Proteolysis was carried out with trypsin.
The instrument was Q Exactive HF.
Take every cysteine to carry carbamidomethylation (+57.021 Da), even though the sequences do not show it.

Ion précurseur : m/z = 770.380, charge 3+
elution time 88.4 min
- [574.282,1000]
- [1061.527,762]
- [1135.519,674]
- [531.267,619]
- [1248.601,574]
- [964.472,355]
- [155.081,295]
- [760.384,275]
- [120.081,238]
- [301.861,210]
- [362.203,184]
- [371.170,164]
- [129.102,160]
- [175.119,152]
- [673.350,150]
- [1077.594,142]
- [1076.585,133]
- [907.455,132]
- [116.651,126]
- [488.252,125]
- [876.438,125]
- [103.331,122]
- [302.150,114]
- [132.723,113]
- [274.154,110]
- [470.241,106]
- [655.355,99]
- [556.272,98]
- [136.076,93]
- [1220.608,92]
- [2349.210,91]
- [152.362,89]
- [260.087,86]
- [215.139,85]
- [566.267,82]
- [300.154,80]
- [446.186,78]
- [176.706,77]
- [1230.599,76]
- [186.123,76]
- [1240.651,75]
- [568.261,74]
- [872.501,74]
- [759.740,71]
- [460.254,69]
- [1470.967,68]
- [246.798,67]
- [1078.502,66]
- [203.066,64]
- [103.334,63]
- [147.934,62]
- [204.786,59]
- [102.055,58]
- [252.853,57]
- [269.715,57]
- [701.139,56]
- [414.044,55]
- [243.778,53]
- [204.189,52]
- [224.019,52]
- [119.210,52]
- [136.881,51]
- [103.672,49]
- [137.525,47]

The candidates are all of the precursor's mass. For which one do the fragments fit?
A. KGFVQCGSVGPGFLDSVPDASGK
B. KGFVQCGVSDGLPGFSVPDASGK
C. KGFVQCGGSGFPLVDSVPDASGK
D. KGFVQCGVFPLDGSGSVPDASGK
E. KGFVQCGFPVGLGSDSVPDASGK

Best fit: B

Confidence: near certain, 99%
Fragment assignments: 120.081 imm F | 129.102 y1-H2O | 155.081 int PG | 186.123 b2 | 203.066 int SD | 260.087 int SDG | 302.150 int PGF | 362.203 y4 | 488.252 int PGFSV | 531.267 y11^2 | 556.272 y6-H2O | 568.261 b11^2 | 574.282 y6 | 673.350 y7 | 760.384 y8 | 876.438 b8 | 907.455 y9 | 964.472 y10 | 1061.527 y11 | 1078.502 b10 | 1135.519 b11 | 1220.608 a12 | 1230.599 b12-H2O | 1248.601 b12